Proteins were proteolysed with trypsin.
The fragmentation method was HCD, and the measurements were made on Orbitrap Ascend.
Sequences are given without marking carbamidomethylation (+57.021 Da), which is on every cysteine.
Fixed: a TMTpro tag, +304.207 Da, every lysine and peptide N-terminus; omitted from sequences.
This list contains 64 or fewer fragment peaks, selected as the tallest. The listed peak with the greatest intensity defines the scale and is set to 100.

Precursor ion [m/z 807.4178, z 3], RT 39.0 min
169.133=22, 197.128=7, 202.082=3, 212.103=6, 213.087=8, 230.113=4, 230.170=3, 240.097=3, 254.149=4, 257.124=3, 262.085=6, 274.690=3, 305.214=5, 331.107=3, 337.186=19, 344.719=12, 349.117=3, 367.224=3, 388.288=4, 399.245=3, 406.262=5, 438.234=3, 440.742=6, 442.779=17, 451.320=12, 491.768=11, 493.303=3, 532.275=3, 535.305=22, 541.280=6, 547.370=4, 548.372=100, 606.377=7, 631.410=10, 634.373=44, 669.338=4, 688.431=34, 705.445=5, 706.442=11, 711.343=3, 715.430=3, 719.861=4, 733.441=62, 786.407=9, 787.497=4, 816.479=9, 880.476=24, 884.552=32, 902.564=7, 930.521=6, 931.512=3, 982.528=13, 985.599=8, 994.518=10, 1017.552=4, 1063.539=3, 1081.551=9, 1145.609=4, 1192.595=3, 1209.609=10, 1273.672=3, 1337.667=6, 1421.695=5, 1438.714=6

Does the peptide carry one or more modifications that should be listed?
Yes, it is modified: oxidation on M5 and phosphorylation on T14.

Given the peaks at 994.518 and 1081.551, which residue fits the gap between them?
A residue mass of 87.032, that of serine (S), matches the observed gap of 87.033.

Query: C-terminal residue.
That is lysine (K).

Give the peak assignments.
451.320 y1, 548.372 y2, 274.690 y2++, 786.407 y4, 982.528 y6, 491.768 y6++, 406.262 b1, 535.305 b2, 634.373 b3, 733.441 b4, 880.476 b5, 994.518 b6, 1081.551 b7, 1209.609 b8, 1337.667 b9, 1438.714 b10, 631.410 y3-H3PO4, 688.431 y4-H3PO4, 344.719 y4-H3PO4++, 787.497 y5-H3PO4, 884.552 y6-H3PO4, 442.779 y6-H3PO4++, 985.599 y7-H3PO4, 493.303 y7-H3PO4++, 715.430 b4-H2O, 816.479 b5-CH4SO, 930.521 b6-CH4SO, 1017.552 b7-CH4SO, 1063.539 b7-H2O, 1145.609 b8-CH4SO, 1273.672 b9-CH4SO, 1421.695 b10-NH3, 606.377 a3, 705.445 a4, 169.133 internal-PV-CO, 197.128 internal-PV, 202.082 internal-NS, 212.103 internal-QT-H2O, 230.113 internal-QT, 254.149 internal-PVG, 257.124 internal-QQ, 262.085 internal-M(+15.99)N, 331.107 internal-M(+15.99)NS-H2O, 349.117 internal-M(+15.99)NS, 305.214 cleaved tag

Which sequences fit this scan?
TEVVM(+15.99)NSQQTPVGT(+79.97)PK (99%)

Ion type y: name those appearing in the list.
y1, y2, y4 and y6.

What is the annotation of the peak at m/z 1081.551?
The peak at m/z 1081.551 is b7: the first 7 residues (TEVVMNS), charge 1+.

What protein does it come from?
Paralemmin-1 (PALM, O75781), residues 132 to 147.